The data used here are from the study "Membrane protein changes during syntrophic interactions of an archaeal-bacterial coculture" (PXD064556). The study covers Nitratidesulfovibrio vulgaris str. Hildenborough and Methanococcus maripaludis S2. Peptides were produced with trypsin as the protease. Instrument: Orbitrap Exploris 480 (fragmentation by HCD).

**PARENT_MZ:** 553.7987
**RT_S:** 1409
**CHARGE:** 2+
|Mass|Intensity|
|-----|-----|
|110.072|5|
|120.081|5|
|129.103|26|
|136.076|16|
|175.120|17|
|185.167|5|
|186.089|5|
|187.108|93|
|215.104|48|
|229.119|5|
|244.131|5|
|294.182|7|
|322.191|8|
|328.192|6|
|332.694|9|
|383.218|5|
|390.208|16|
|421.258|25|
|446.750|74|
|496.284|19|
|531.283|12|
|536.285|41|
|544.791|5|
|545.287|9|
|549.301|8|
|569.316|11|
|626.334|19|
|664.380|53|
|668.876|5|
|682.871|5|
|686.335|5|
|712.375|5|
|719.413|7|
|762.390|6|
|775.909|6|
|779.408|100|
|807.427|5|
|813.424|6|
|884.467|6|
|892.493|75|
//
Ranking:
1. DVLDKDVFR	99%
Elemental formula: C49H79N13O16
Theoretical neutral mass: 1105.5768 Da
Precursor error: +5.5 ppm
Explained intensity: 79%
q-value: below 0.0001
From protein: Phosphoribosylaminoimidazole-succinocarboxamide synthase (purC, Q6LZT3)
Protein positions: 217-225
Species: Methanococcus maripaludis
Assigned peaks:
* 779.408 = y6
* 187.108 = a2
* 892.493 = y7
* 446.750 = y7++
* 664.380 = y5
* 215.104 = b2
* 536.285 = y4
* 421.258 = y3
* 496.284 = y8++
* 175.120 = y1
* 390.208 = y6++
* 545.287 = precursor-NH3++
* 332.694 = y5++
* 322.191 = y2
* 328.192 = b3
* 686.335 = b6
* 120.081 = imm(F)
* 244.131 = int(DK)
* 229.119 = int(LD)
* 544.791 = precursor-H2O++
Apparently also in the isolation window: QGLQVSYATTLDHAR/3 at m/z 553.96, with b2 186.089, y3 383.218, y6 712.375, y7 813.424, y8 884.467